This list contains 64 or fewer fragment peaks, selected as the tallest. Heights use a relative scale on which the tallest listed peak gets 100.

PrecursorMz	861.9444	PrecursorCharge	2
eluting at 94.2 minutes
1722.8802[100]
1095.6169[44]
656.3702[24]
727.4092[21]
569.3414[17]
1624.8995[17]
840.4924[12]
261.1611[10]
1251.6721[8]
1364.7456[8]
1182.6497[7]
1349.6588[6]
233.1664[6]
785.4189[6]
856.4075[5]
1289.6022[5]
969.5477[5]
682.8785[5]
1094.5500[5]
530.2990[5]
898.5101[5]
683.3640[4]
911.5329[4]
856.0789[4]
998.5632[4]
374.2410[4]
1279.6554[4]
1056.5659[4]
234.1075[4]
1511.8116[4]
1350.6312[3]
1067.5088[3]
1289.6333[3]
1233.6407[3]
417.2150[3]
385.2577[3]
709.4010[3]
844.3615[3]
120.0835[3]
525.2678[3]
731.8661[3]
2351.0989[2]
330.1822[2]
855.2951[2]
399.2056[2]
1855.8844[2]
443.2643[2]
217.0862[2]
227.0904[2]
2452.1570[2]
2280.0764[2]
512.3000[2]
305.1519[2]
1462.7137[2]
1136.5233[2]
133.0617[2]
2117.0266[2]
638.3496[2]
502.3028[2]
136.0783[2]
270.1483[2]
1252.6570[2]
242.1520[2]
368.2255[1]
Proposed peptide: IFLS[Phospho]SPSALASPSPLR (0.95)
Modified residues: phosphorylation on S4 | Elemental formula: C75H124N19O25P | Monoisotopic mass: 1721.8753 Da | Precursor mass error: -0.6 ppm | Matched intensity: 77% | Bonds covered: 11 of 15 | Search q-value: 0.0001 | Residues the ladder does not order: I1-F2, P12-S13, P14-R16
Assignments:
m/z 1722.8802: parent
m/z 1095.6169: y11
m/z 656.3702: y6
m/z 727.4092: y7
m/z 569.3414: y5
m/z 840.4924: y8
m/z 261.1611: b2
m/z 1251.6721: y13-H3PO4
m/z 1364.7456: y14-H3PO4
m/z 1182.6497: y12
m/z 1349.6588: y13
m/z 233.1664: a2
m/z 785.4189: b8-H3PO4
m/z 969.5477: b10-H3PO4
m/z 682.8785: y14-H3PO4 2+
m/z 530.2990: b5-H3PO4
m/z 898.5101: b9-H3PO4
m/z 911.5329: y9
m/z 998.5632: y10
m/z 374.2410: b3
m/z 1056.5659: b11-H3PO4
m/z 1511.8116: y15-H3PO4
m/z 1067.5088: b10
m/z 385.2577: y3
m/z 709.4010: y7-H2O
m/z 120.0835: imm F
m/z 731.8661: y14 2+
m/z 443.2643: b4-H3PO4
m/z 1462.7137: y14
m/z 1136.5233: b11-H2O
m/z 638.3496: y6-H2O
m/z 368.2255: y3-NH3

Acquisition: Conditions of this sample: organism: Physcomitrella patens. The peptides result from digestion with trypsin. Measurements were performed with TripleTOF 5600 as the instrument.